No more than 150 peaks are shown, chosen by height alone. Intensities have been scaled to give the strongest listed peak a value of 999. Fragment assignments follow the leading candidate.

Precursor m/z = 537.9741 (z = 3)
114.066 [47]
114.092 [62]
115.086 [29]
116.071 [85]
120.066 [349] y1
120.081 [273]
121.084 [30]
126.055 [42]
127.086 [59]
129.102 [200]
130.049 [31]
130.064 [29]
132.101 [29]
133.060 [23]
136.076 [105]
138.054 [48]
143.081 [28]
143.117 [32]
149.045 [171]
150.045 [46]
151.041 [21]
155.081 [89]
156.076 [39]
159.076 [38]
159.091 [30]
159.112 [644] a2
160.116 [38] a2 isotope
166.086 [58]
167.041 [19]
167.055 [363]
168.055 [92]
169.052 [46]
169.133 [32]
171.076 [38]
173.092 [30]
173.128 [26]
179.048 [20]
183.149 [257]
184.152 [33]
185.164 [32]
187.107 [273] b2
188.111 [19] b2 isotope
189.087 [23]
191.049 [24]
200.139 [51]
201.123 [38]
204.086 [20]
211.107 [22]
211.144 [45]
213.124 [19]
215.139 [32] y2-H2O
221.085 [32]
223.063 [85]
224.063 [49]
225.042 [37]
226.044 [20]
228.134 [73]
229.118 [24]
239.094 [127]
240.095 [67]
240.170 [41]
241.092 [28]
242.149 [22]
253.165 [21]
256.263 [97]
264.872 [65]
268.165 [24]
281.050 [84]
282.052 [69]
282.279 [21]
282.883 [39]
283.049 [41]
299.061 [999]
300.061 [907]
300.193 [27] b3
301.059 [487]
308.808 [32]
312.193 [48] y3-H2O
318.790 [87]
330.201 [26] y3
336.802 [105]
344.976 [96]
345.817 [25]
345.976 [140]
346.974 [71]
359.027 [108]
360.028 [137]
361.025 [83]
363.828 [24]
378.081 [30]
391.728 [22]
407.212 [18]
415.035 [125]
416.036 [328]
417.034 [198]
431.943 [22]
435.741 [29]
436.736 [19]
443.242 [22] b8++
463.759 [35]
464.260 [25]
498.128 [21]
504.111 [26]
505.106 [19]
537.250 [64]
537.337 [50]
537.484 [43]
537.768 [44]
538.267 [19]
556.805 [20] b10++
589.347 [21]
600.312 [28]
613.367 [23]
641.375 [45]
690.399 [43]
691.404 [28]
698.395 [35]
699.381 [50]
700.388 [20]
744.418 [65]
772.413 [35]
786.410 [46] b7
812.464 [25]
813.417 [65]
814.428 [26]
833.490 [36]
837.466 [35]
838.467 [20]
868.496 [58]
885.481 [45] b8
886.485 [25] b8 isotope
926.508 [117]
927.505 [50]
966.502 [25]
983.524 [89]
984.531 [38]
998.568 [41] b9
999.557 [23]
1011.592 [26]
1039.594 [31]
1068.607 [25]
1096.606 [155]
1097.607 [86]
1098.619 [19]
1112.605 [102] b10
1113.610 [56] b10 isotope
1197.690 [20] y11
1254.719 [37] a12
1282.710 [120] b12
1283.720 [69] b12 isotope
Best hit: SVIDQSRVLNLGPIT, 0.99
Modifications: none
Mass error: +0.8 ppm
Share of listed intensity explained: 17%
Cleavages seen: 9 of 14
Protein: Uromodulin (UMOD, P07911)
Position in protein: 591-605
Protein's organism: Homo sapiens
Neutral mass: 1610.900 Da

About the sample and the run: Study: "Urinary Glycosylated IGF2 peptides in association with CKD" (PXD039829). The analysed material came from Homo sapiens. Sample details: material: urine; method: CE-MS/MS, Orbitrap Velos, positive mode, HCD. The experiment did not involve protease digestion of the sample.